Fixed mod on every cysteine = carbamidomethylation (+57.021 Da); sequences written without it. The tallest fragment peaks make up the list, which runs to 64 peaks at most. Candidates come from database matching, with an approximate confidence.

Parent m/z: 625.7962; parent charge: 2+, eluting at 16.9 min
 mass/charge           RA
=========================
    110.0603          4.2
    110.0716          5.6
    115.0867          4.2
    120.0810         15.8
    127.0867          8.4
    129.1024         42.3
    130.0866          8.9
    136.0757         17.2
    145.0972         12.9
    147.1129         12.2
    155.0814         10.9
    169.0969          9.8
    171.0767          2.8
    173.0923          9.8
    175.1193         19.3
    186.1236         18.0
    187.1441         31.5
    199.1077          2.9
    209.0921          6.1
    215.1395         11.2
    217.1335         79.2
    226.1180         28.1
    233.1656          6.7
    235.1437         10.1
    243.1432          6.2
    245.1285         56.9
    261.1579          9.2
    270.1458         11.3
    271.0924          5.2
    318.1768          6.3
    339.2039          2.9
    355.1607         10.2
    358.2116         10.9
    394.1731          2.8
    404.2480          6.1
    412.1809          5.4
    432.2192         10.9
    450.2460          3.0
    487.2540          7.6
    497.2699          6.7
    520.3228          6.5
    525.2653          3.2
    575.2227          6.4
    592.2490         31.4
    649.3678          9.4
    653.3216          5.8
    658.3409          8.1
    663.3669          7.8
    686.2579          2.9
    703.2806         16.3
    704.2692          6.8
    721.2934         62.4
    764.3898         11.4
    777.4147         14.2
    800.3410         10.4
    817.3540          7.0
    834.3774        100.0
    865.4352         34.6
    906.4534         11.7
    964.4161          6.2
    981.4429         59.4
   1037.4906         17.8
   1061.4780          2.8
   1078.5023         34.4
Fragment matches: y(1) = 147.1129, y(2) = 261.1579, y(3) = 318.1768, y(4) = 432.2192, y(5) = 592.2490, y(6) = 721.2934, y(7) = 834.3774, y(8) = 981.4429, y(9) = 1078.5023, b(2) = 173.0923, b(3) = 270.1458, y(1)-H2O = 129.1024, y(1)-NH3 = 130.0866, y(2)-H2O = 243.1432, y(5)-NH3 = 575.2227, y(6)-H2O = 703.2806, y(6)-NH3 = 704.2692, y(7)-NH3 = 817.3540, y(8)-NH3 = 964.4161, y(9)-NH3 = 1061.4780, b(2)-H2O = 155.0814, a(2) = 145.0972, int TP = 199.1077, int PF-CO = 217.1335, int PF = 245.1285, int PFI = 358.2116, int PFIE = 487.2540, imm. F = 120.0810
Proposed peptide: ATPFIECNGNK 0.99
PTMs: only the fixed ones
Molecular formula: C53H83N15O18S
Bonds covered: 9 of 10
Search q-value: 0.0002
Protein: Collagen alpha-1(IV) chain (LOC408552, A0A7M7R5C5)
Measured neutral mass: 1249.578 Da
Likely also present: TLMENSTASGIK (2+), giving b(2) = 215.1395, y(4) = 404.2480, y(7) = 663.3669, y(8) = 777.4147, y(9) = 906.4534, y(10) = 1037.4906

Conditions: The sample derives from Apis mellifera. Protein cleavage by trypsin. The experiment used Q Exactive as its mass spectrometer.